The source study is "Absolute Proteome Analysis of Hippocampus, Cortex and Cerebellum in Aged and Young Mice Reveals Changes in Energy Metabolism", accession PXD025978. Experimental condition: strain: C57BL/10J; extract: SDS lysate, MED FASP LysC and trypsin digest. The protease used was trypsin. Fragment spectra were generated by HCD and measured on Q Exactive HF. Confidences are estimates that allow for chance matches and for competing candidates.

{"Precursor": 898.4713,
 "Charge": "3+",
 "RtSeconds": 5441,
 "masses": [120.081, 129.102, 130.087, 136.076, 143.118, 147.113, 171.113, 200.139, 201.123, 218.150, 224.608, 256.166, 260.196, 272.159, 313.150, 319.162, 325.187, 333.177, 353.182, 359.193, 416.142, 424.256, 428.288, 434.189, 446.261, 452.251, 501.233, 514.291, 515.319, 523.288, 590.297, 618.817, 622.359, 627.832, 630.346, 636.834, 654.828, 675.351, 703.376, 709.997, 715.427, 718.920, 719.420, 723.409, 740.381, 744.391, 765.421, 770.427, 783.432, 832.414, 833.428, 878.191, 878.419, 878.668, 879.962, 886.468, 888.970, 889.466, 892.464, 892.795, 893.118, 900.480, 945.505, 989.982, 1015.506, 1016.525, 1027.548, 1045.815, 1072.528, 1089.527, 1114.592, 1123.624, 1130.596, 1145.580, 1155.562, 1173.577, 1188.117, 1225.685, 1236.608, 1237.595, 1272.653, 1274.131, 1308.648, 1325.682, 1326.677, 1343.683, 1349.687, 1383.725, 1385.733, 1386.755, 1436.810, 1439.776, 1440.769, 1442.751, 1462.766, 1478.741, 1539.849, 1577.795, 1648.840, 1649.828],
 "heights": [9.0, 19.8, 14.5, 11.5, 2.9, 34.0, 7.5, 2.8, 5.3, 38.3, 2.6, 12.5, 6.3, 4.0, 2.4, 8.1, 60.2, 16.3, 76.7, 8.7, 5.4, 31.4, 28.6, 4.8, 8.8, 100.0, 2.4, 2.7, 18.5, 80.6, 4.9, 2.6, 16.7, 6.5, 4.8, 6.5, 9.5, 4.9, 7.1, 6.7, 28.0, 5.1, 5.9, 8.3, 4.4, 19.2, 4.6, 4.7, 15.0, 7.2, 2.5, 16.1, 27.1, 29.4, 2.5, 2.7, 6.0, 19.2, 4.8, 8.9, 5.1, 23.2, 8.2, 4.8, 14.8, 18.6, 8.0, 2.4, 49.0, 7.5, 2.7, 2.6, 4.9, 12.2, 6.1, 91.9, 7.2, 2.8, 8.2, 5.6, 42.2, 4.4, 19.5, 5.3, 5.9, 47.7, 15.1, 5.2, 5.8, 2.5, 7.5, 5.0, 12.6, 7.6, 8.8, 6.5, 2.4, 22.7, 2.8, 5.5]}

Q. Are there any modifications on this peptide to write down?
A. No modification to report.

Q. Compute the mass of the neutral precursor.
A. 2692.392 Da, where the mass equals 3 times (m/z − 1.00728).

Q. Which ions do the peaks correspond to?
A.
- imm(F), 120.081
- y1-H2O, 129.102
- y1-NH3, 130.087
- imm(Y), 136.076
- a2, 143.118
- y1, 147.113
- b2, 171.113
- TGI internal, 272.159
- PSGA internal, 313.150
- y3, 319.162
- STGI internal, 359.193
- y4, 434.189
- PSGAST internal, 501.233
- b11++, 514.291
- y5, 590.297
- b14-H2O++, 627.832
- b14++, 636.834
- y11++, 654.828
- y6, 703.376
- b7, 715.427
- y7, 832.414
- prec-H2O+++, 892.464
- prec-NH3+++, 892.795
- y8, 945.505
- y19++, 989.982
- y9, 1016.525
- b11, 1027.548
- b12, 1114.592
- b22++, 1130.596
- y10, 1145.580
- b23++, 1188.117
- b14, 1272.653
- b25++, 1274.131
- y11, 1308.648
- b15, 1385.733
- y13, 1478.741
- y15-H2O, 1648.840
- y15-NH3, 1649.828

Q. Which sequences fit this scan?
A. GLFRAAVPSGASTGIYEALELRDGDK
Confidence: confident
Other contenders: none

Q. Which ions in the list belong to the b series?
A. b2, b7, b11, b12, b14, b15, b22, b23 and b25.

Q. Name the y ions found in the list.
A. y1, y3, y4, y5, y6, y7, y8, y9, y10, y11, y13 and y19.

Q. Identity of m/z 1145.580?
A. The ion at m/z 1145.580 is y10, corresponding to the last 10 residues (EALELRDGDK), charge 1+.

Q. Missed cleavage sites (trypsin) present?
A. 2, located after R4 and R22.